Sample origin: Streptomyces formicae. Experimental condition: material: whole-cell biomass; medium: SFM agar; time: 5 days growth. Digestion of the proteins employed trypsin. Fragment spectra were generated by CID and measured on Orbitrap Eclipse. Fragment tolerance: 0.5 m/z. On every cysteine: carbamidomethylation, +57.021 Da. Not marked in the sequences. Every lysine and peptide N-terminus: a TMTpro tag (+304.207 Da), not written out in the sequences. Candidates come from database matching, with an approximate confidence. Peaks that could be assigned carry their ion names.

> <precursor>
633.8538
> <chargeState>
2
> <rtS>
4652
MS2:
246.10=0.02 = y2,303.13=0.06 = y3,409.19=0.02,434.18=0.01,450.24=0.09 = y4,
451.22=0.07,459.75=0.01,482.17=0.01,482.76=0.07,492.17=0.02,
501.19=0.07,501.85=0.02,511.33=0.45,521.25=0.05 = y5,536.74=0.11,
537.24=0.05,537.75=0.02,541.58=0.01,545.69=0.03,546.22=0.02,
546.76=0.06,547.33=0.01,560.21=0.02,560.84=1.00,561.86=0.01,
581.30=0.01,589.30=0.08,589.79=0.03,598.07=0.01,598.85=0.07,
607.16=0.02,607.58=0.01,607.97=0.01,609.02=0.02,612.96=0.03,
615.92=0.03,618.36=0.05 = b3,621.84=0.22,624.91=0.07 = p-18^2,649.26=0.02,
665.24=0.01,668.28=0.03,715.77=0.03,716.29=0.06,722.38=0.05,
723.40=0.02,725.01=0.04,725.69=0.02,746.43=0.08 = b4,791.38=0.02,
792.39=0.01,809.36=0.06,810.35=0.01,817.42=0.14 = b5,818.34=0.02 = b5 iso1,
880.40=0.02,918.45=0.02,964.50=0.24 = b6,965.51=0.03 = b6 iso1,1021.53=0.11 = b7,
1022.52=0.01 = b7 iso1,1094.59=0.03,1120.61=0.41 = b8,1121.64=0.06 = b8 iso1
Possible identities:
1. EALQAFGVQ (99%)
PTMs: only the fixed ones
Calculated monoisotopic mass: 1265.6940 Da
Mass error: -0.8 ppm
Backbone bonds with an ion: 6 of 8
Protein match: Nitrogen regulatory protein P-II (KY5_5768, A0A291QGZ7)
Location: 18-26
Taxon: Streptomyces formicae
Specificity: one end was not made by the enzyme